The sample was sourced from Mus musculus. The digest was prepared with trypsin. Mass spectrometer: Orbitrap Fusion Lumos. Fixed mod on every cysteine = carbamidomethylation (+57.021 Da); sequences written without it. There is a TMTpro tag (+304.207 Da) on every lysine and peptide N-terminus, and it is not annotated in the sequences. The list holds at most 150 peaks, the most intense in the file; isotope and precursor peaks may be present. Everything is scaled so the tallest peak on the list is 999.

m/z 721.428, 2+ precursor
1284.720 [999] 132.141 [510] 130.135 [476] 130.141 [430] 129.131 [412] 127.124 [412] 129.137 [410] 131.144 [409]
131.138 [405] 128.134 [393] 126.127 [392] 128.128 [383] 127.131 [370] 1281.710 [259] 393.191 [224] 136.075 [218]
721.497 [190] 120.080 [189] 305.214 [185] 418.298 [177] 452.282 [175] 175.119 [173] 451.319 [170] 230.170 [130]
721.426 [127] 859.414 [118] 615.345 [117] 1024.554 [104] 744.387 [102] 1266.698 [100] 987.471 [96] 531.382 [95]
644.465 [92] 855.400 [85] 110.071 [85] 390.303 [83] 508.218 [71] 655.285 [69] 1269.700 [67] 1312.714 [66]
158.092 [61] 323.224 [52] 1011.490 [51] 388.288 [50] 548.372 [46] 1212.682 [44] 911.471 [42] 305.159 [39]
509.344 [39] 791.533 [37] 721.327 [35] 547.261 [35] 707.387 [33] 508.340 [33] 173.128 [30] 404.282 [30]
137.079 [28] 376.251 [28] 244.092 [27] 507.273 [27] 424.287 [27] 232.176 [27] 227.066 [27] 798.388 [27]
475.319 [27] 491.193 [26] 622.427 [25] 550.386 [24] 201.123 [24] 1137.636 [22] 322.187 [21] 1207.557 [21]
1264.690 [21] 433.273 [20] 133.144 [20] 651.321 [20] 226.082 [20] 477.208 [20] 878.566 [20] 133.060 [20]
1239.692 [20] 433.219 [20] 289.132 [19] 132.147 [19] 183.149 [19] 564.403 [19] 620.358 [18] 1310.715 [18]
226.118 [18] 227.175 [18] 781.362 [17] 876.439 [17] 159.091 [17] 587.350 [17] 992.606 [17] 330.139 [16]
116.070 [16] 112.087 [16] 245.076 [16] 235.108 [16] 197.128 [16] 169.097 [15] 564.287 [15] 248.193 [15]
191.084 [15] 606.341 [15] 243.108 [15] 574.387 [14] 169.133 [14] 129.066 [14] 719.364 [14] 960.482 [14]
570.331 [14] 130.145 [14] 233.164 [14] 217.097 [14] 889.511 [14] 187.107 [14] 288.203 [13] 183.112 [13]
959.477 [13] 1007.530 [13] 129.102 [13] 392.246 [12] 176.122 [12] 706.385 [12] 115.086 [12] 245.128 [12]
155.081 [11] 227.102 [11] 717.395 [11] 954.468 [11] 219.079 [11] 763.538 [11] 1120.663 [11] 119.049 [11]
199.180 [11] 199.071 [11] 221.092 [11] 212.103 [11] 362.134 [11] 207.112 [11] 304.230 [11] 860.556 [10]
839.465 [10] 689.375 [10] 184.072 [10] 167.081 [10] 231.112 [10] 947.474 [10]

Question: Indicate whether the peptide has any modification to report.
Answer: The answer is no.

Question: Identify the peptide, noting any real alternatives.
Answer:
1. IILFSNQFR: 0.99

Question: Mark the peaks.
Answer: imm R-17 at 112.087, imm F at 120.080, reporter at 126.127, reporter at 127.124, reporter at 127.131, reporter at 128.128, reporter at 128.134, reporter at 129.131, reporter at 129.137, reporter at 130.135, reporter at 130.141, reporter at 130.145, reporter at 131.138, reporter at 131.144, reporter at 132.141, reporter at 132.147, reporter at 133.144, y1-17 at 158.092, y1 at 175.119, y1 M+1 at 176.122, y2-17 at 305.159, intact tag at 305.214, y2 at 322.187, int(SNQ) at 330.139, a1 at 390.303, b1 at 418.298, y3-17 at 433.219, int(FSNQ) at 477.208, b2 at 531.382, y4-17 at 547.261, y4 at 564.287, b3 at 644.465, y5 at 651.321, prec^2+ at 721.426, a4 at 763.538, y6-17 at 781.362, b4 at 791.533, y6 at 798.388, b5-18 at 860.556, b5 at 878.566, y7 at 911.471, b6 at 992.606, y8-17 at 1007.530, y8 at 1024.554, b7 at 1120.663

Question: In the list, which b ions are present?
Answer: b1, b2, b3, b4, b5, b6 and b7.

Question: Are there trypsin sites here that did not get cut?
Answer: Missed sites: 0.

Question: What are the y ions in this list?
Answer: y1, y2, y4, y5, y6, y7 and y8.